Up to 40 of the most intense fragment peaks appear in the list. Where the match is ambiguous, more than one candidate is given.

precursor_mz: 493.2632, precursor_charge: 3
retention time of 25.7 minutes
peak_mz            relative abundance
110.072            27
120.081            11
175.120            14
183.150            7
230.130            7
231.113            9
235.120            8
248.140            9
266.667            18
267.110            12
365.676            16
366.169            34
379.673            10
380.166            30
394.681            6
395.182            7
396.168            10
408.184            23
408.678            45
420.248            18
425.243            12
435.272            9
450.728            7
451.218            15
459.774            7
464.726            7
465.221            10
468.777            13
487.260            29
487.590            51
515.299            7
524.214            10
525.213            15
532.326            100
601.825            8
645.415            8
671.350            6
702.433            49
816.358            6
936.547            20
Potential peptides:
* QFHEPHGLPIFR [confident]
Elemental formula: C70H100N20O16
Calculated monoisotopic mass: 1476.7626 Da
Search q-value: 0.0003
Protein: Phosphoribosylformylglycinamidine synthase subunit PurQ (purQ, A0A1M6J4J2)
Precursor neutral mass: 1476.768 Da
Residues whose order the peaks leave open: Q1-F2, H3-E4, I10-F11
Assignments: y1+ 175.120; y3+ 435.272; y4+ 532.326; y4++ 266.667; y5+ 645.415; y6+ 702.433; y7++ 420.248; y8+ 936.547; y8++ 468.777; y10++ 601.825; y4-NH3+ 515.299; b3-H2O+ 395.182; b3-NH3+ 396.168; b4-NH3+ 525.213; b6-H2O++ 379.673; b6-NH3++ 380.166; b7-H2O++ 408.184; b7-NH3++ 408.678; b8-H2O++ 464.726; b8-NH3++ 465.221; a2+ 248.140; parent-H2O+++ 487.260; parent-NH3+++ 487.590; internal PH 235.120; internal HE 267.110; immonium H 110.072; immonium F 120.081

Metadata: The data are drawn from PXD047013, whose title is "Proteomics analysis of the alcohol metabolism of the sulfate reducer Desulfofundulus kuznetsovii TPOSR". Sample from Desulfofundulus sp. TPOSR. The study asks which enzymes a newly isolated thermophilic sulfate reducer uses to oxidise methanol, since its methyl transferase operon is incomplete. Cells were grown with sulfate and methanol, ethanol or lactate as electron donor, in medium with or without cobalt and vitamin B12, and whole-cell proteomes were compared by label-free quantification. Cell pellets sonicated in Tris-HCl, reduced (DTT), denatured (urea), alkylated (acrylamide), protein aggregation capture on magnetic beads, trypsin digestion, C8 cleanup; nanoLC C18 50 min gradient, Orbitrap Exploris 480 MS/MS, label-free quantification. Sample details: strain: TPOSR (DSM 110707); genome: GCF_011393055.1; material: cells; treatment: lactate (20 mM) as electron donor; time: mid-exponential phase. Proteolysis: trypsin. Setup: Orbitrap Exploris 480, HCD.